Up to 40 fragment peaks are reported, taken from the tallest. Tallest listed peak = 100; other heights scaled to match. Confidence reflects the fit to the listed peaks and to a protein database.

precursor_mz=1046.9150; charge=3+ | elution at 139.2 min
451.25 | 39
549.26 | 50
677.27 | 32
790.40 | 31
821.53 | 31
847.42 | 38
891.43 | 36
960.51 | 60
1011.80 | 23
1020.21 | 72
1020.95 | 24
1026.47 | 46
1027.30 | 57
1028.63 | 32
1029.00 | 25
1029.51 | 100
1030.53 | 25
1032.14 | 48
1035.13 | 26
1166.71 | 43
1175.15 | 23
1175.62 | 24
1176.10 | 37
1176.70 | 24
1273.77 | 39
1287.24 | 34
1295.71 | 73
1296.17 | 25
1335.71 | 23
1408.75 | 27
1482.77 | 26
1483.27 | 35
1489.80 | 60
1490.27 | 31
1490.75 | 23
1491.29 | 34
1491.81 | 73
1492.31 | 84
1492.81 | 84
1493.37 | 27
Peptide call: (+304.21)-EDQLGLSLLSLEQLESEETLK(+304.21)R (almost certain, 99%)
PTMs: a TMTpro tag on the N-terminus and a TMTpro tag on K21
Molecular formula: C124[13C]14H234N30[15N]4O47
Monoisotopic mass: 3137.7317 Da
Share of listed intensity explained: 37%
Backbone bonds with an ion: 11 of 21
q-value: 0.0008
Protein's organism: Homo sapiens
Measured neutral mass: 3137.723 Da
Stretches of unproven order: E1-D2, S7-L9, S10-Q13, S16-E18, T19-K21
Annotation:
451.25 | 39 n/a
549.26 | 50 b2
677.27 | 32 b3
790.40 | 31 b4
821.53 | 31 y4
847.42 | 38 b5
891.43 | 36 n/a
960.51 | 60 b6
1011.80 | 23 n/a
1020.21 | 72 n/a
1020.95 | 24 n/a
1026.47 | 46 n/a
1027.30 | 57 n/a
1028.63 | 32 n/a
1029.00 | 25 n/a
1029.51 | 100 b7-18
1030.53 | 25 n/a
1032.14 | 48 n/a
1035.13 | 26 n/a
1166.71 | 43 y7
1175.15 | 23 n/a
1175.62 | 24 y18^2
1176.10 | 37 n/a
1176.70 | 24 n/a
1273.77 | 39 b9
1287.24 | 34 n/a
1295.71 | 73 y8
1296.17 | 25 y20^2
1335.71 | 23 n/a
1408.75 | 27 y9
1482.77 | 26 n/a
1483.27 | 35 b21^2
1489.80 | 60 n/a
1490.27 | 31 n/a
1490.75 | 23 n/a
1491.29 | 34 n/a
1491.81 | 73 n/a
1492.31 | 84 n/a
1492.81 | 84 n/a
1493.37 | 27 n/a

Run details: The sample analysed here came from Homo sapiens. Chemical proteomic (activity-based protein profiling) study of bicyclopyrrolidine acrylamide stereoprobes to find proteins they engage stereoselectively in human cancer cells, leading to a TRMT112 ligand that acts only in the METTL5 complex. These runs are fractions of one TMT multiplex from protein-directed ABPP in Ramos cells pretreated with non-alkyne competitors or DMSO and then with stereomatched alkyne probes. Sample conditions: strain: Ramos; material: cells; extract: streptavidin enrichment of probe-labelled proteins (protein-directed ABPP); method: TMT multiplex, MS3, Orbitrap; multiplexed conditions: DMSO or competitors FWG-1A, FWG-1B, FWG-2A, FWG-2B (50 µM, 3 h) followed by alkyne probes FWG-3A, FWG-3B, FWG-4A, FWG-4B (10 µM, 1 h); fraction: 06. The proteins had been digested by trypsin. Which fragmentation method? CID. Fragments were measured at unit resolution, so match them within 0.5 m/z.